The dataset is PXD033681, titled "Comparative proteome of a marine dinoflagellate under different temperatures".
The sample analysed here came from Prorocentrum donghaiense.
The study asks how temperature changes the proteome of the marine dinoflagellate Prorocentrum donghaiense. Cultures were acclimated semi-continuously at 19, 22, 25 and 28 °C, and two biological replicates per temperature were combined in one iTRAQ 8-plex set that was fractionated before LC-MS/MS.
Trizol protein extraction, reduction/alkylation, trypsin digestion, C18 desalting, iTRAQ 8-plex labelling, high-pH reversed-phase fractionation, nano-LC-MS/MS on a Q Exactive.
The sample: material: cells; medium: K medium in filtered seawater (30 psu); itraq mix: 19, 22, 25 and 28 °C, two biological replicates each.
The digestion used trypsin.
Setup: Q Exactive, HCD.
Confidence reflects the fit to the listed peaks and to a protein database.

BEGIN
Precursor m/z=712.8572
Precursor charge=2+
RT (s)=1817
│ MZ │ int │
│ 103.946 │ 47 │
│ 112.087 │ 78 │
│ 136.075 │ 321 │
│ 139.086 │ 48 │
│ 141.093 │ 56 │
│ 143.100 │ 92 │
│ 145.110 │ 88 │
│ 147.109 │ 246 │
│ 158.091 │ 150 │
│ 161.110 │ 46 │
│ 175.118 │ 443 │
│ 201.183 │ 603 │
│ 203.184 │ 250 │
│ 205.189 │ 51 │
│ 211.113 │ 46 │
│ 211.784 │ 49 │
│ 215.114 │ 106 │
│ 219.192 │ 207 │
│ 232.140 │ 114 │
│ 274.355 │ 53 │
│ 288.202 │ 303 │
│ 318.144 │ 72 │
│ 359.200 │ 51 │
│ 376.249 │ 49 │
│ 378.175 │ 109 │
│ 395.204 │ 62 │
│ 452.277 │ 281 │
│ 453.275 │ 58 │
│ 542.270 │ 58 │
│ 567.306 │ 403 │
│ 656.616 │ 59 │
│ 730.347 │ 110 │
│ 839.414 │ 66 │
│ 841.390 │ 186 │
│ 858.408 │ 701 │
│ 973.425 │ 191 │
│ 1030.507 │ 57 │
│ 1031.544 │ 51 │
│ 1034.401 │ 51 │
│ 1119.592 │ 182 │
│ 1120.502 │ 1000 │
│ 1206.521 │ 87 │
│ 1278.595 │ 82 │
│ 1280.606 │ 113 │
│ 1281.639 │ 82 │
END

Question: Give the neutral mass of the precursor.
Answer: Multiplying (m/z − 1.00728) by 2 gives a neutral mass of 1423.700 Da.

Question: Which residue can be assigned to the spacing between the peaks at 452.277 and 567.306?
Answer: That is a gap of 115.029, so it matches aspartate (D) (residue mass 115.027).

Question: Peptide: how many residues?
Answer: Its length is 9 residues.

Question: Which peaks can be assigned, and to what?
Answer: 175.12 = y1, 232.14 = y2, 395.20 = y3, 542.27 = y4, 730.35 = y6, 858.41 = y7, 973.43 = y8, 452.28 = b1, 567.31 = b2, 1030.51 = b6, 158.09 = y1-NH3, 215.11 = y2-NH3, 378.18 = y3-NH3, 841.39 = y7-NH3, 112.09 = R-NH3 immonium, 136.08 = Y immonium

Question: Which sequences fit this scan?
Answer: [+304.2054]-FDQSTFYGR
Confidence: near certain, 99%
Other possibilities: nothing close

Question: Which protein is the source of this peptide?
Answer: Sidoreflexin (PCOR1329_LOCUS58042, A0ABN9VII3, Prorocentrum cordatum), residues 88 to 96.

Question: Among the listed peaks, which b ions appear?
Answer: b1, b2 and b6.

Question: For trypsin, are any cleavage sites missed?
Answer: No, none.

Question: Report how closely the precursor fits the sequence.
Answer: Calculated m/z: 712.8592; error: -2.8 ppm.